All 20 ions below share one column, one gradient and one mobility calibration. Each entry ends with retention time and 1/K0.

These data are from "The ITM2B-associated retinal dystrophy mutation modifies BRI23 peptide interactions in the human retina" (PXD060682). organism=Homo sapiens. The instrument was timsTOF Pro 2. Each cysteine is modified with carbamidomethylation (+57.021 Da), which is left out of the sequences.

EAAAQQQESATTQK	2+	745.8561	5.1	0.976
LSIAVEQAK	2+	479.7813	26.5	0.821
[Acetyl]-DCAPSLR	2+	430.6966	16.2	0.778
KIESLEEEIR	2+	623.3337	18.9	0.932
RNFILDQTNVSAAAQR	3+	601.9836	23.6	0.818
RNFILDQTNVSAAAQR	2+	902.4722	23.6	1.095
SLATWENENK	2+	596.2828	16.6	0.886
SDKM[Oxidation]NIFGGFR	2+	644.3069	24.0	0.918
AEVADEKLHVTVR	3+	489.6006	14.1	0.798
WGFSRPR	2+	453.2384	19.2	0.768
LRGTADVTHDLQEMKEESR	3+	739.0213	21.6	0.968
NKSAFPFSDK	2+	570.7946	25.7	0.887
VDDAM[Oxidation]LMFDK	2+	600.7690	32.3	0.891
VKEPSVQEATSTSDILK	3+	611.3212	21.3	0.832
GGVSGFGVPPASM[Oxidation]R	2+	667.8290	21.5	0.925
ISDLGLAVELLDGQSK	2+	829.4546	42.3	1.090
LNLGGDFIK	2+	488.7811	29.3	0.826
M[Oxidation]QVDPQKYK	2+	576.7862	7.9	0.900
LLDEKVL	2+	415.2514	23.7	0.784
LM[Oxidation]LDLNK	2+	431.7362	21.2	0.771